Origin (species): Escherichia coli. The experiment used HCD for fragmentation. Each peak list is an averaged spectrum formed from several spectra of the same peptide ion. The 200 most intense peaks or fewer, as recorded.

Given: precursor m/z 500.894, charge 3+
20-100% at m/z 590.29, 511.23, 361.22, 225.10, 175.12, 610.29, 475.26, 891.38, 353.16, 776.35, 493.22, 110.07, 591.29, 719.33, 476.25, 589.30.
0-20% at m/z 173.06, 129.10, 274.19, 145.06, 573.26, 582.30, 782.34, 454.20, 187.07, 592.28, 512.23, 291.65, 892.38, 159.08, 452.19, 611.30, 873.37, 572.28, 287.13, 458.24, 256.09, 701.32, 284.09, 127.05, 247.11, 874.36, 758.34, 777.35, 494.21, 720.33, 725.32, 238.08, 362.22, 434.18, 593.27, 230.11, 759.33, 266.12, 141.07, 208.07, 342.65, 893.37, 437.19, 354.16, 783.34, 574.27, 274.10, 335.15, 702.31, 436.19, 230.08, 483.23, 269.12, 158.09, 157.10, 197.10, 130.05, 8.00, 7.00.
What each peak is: 110.07 is immonium H | 129.10 is int(GV-CO) | 141.07 is int(TG-H2O) | 145.06 is int(N(deam)G-CO) | 157.10 is int(GV) | 158.09 is y1-NH3+ | 159.08 is int(TG) | 173.06 is int(N(deam)G) | 175.12 is y1+ | 187.07 is int(GE) | 197.10 is a2+ | 225.10 is b2+ | 230.08 is int(N(deam)N) | 230.11 is int(QT) | 247.11 is b5-H2O++ | 266.12 is int(HQ) | 274.19 is y2+ | 287.13 is y5-NH3++ | 335.15 is b3-H2O+ | 353.16 is b3+ | 354.16 is b3+ isotope | 361.22 is y3+ | 362.22 is y3+ isotope | 436.19 is b4-H2O+ | 454.20 is b4+ | 458.24 is y4-NH3+ | 475.26 is y4+ | 483.23 is a5+ | 493.22 is b5-H2O+ | 511.23 is b5+ | 512.23 is b5+ isotope | 572.28 is y5-H2O+ | 573.26 is y5-NH3+ | 574.27 is y5-NH3+ isotope | 582.30 is a6+ | 590.29 is y5+ | 591.29 is y5+ isotope | 592.28 is b6-H2O+ | 593.27 is b6-NH3+ | 610.29 is b6+ | 611.30 is b6+ isotope | 701.32 is y6-H2O+ | 702.31 is y6-NH3+ | 719.33 is y6+ | 720.33 is y6+ isotope | 725.32 is b7+ | 758.34 is y7-H2O+ | 759.33 is y7-NH3+ | 776.35 is y7+ | 777.35 is y7+ isotope | 782.34 is b8+ | 783.34 is b8+ isotope | 873.37 is y8-H2O+ | 874.36 is y8-NH3+ | 891.38 is y8+ | 892.38 is y8+ isotope | 893.37 is y8+ 2nd isotope
First choice: SHQTGVN(deam)GEN(deam)NSVR - 50%; else SHQTGVN(deam)GENN(deam)SVR - 45%
From protein: Antigen 43 (flu, P39180); Residues: 732-745; Species: Escherichia coli